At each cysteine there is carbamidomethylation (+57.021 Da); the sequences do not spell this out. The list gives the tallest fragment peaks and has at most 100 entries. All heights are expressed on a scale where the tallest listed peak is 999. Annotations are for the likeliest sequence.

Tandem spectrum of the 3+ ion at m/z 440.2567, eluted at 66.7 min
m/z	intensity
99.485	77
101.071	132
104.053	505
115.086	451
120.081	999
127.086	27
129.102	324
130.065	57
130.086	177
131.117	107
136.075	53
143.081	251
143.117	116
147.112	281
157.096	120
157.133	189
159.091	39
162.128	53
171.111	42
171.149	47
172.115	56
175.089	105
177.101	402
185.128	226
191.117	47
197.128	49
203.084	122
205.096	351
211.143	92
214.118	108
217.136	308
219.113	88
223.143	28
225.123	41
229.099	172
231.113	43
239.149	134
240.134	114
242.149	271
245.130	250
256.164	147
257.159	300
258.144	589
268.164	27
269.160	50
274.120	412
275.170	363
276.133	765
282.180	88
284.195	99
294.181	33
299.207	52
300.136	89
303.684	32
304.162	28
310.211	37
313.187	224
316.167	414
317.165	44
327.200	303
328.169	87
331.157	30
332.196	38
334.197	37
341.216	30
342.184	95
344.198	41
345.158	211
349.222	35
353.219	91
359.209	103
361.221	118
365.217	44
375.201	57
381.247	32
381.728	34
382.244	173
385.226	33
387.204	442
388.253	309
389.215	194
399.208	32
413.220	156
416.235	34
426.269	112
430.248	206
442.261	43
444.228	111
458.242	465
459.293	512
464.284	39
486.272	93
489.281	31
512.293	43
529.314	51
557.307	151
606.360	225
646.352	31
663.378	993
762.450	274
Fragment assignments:
mz,ion
147.11,y1
275.17,y2
388.25,y3
459.29,y4
606.36,y5
303.68,y5^2
663.38,y6
332.20,y6^2
762.45,y7
381.73,y7^2
143.08,b2
274.12,b3
387.20,b4
458.24,b5
557.31,b6
129.10,y1-18
130.09,y1-17
257.16,y2-18
258.14,y2-17
442.26,y4-17
646.35,y6-17
115.09,a2
359.21,a4
430.25,a5
529.31,a6
143.12,int. AV-28
157.10,int. VG
157.13,int. LA-28
171.11,int. AV
175.09,int. AM-28
177.10,int. GF-28
185.13,int. LA
191.12,int. FA-28
203.08,int. AM
205.10,int. GF
217.14,int. ML-28
219.11,int. FA
242.15,int. LQ
245.13,int. ML
256.16,int. VVG
276.13,int. GFA
284.20,int. LAV
304.16,int. VGF
313.19,int. ALQ
316.17,int. AML
327.20,int. AVVG
375.20,int. VGFA
389.22,int. GFAL
101.07,immonium Q
104.05,immonium M
120.08,immonium F
Best candidate: AAMLAVVGFALQK
Match probability: 0.99
Could also be: n/a
PTMs: none | Mass error: +0.3 ppm | Matched intensity: 80% | Protein match: Uncharacterized protein (PTTT1_LOCUS32895, A0A8J9X8U2) | Protein positions: 97-109 | Protein's organism: Phaeodactylum tricornutum | Measured neutral mass: 1317.748 Da | Order not shown by the fragments: none

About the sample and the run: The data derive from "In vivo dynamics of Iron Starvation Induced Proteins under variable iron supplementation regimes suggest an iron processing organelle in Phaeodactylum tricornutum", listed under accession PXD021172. Sample: Phaeodactylum tricornutum. The sample: material: cells. For digestion, trypsin was used. The instrument in this experiment was Q Exactive Plus.